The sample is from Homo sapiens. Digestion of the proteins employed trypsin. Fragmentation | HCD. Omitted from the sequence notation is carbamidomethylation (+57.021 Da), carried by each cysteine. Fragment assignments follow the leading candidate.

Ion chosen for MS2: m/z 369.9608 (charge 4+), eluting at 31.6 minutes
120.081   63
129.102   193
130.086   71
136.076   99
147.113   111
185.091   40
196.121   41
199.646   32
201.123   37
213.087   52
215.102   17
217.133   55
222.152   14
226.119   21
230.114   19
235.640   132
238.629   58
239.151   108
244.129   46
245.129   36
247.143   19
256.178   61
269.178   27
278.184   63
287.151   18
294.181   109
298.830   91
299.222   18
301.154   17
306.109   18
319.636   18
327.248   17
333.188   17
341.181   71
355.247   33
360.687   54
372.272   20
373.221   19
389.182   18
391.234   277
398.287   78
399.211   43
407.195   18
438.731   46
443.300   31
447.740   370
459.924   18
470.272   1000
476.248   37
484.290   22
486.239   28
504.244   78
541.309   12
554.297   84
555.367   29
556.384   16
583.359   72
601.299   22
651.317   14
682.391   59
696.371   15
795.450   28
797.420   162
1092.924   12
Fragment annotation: 147.113 is y1; 294.181 is y2; 391.234 is y3; 196.121 is y3^2; 554.297 is y4; 682.391 is y5; 797.420 is y6; 399.211 is y6^2; 447.740 is y7^2; 298.830 is y7^3; 459.924 is y11^3; 256.178 is b2; 355.247 is b3; 470.272 is b4; 235.640 is b4^2; 583.359 is b5; 129.102 is y1-H2O; 130.086 is y1-NH3; 373.221 is y3-H2O; 333.188 is y5-NH3^2; 438.731 is y7-H2O^2; 239.151 is b2-NH3; 120.081 is b2-NH3^2; 327.248 is a3; 185.091 is internal-PD-CO; 213.087 is internal-PD; 215.102 is internal-VD; 217.133 is internal-PF-CO; 244.129 is internal-DK; 245.129 is internal-PF; 341.181 is internal-PDK; 407.195 is internal-DKY; 484.290 is internal-RVDL; 504.244 is internal-PDKY; 601.299 is internal-PDKYP; 136.076 is Y immonium
Best match: VRVDLPDKYPFK
Reliability: 99%
Precursor mass error: +0.3 ppm
Cleavages seen: 11 of 11
Protein match: Ubiquitin-conjugating enzyme E2 H (UBE2H, P62256)
Measured neutral mass: 1475.814 Da
Residues whose order the peaks leave open: none